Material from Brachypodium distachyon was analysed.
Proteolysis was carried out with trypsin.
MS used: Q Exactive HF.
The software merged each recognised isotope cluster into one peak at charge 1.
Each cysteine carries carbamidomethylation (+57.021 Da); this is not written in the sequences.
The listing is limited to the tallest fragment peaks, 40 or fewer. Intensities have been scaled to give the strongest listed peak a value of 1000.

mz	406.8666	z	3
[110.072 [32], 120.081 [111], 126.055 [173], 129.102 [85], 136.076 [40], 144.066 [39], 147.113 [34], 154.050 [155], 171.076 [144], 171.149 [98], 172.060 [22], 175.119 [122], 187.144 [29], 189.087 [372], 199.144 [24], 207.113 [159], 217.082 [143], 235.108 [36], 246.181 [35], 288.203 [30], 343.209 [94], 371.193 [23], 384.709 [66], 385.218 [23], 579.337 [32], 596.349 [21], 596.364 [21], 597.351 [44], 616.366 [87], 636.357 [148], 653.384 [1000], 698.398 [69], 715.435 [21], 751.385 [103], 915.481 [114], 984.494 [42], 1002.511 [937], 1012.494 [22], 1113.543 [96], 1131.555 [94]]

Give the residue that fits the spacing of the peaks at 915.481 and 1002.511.
A residue mass of 87.032, that of serine (S), matches the observed gap of 87.030.

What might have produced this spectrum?
SESFDGPRPAR, confident

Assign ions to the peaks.
175.12	y1
343.21	y3
596.36	y5
653.38	y6
384.71	y7(2+)
915.48	y8
1002.51	y9
1131.56	y10
217.08	b2
579.34	y5-17
636.36	y6-17
751.39	y7-17
984.49	y9-18
1113.54	y10-18
189.09	a2
207.11	int(SF-28)
235.11	int(SF)
120.08	imm F

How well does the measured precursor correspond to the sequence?
m/z (calc) = 406.8669; error = -0.8 ppm.